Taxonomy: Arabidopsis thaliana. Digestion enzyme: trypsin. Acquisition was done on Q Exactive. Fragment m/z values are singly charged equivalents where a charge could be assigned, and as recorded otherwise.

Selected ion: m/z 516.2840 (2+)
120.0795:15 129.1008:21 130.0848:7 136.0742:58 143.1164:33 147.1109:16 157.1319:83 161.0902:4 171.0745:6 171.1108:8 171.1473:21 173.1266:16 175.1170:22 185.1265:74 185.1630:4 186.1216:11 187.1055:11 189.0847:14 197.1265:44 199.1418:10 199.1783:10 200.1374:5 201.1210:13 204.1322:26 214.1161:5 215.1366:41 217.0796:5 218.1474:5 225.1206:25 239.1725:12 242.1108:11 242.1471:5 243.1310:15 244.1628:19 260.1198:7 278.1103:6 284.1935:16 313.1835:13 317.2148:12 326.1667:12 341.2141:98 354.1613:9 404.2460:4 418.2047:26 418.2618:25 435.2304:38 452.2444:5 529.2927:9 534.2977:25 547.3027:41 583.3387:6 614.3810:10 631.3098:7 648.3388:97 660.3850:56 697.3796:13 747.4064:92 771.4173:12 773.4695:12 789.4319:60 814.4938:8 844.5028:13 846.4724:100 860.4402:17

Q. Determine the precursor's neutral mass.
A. The m/z less the proton mass (1.00728), all multiplied by 2, is 1030.553 Da.

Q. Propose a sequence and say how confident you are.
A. {"ELELETLGK": "firm, 99%"}

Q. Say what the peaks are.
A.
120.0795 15 n/a
129.1008 21 y1-H2O
130.0848 7 y1-NH3
136.0742 58 n/a
143.1164 33 n/a
147.1109 16 y1
157.1319 83 n/a
161.0902 4 n/a
171.0745 6 n/a
171.1108 8 n/a
171.1473 21 n/a
173.1266 16 n/a
175.1170 22 n/a
185.1265 74 n/a
185.1630 4 n/a
186.1216 11 y2-H2O
187.1055 11 y2-NH3
189.0847 14 n/a
197.1265 44 n/a
199.1418 10 n/a
199.1783 10 n/a
200.1374 5 n/a
201.1210 13 y4-NH3++
204.1322 26 y2
214.1161 5 n/a
215.1366 41 a2
217.0796 5 n/a
218.1474 5 n/a
225.1206 25 b2-H2O
239.1725 12 n/a
242.1108 11 n/a
242.1471 5 n/a
243.1310 15 b2
244.1628 19 n/a
260.1198 7 n/a
278.1103 6 n/a
284.1935 16 n/a
313.1835 13 n/a
317.2148 12 y3
326.1667 12 n/a
341.2141 98 n/a
354.1613 9 b3-H2O
404.2460 4 n/a
418.2047 26 n/a
418.2618 25 y4
435.2304 38 n/a
452.2444 5 n/a
529.2927 9 y5-H2O
534.2977 25 n/a
547.3027 41 y5
583.3387 6 n/a
614.3810 10 n/a
631.3098 7 n/a
648.3388 97 n/a
660.3850 56 y6
697.3796 13 n/a
747.4064 92 n/a
771.4173 12 y7-H2O
773.4695 12 n/a
789.4319 60 y7
814.4938 8 n/a
844.5028 13 n/a
846.4724 100 n/a
860.4402 17 n/a

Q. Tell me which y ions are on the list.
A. y1, y2, y3, y4, y5, y6 and y7.

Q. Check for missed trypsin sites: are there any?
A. No, none.

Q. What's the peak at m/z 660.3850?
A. The annotation at m/z 660.3850 is y6, which stands for the last 6 residues (LETLGK), charge 1+.

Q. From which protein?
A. COP1-interactive protein 1 (CIP1, F4JZY1), residues 1222 to 1230 (other genes whose proteins hold it: 4).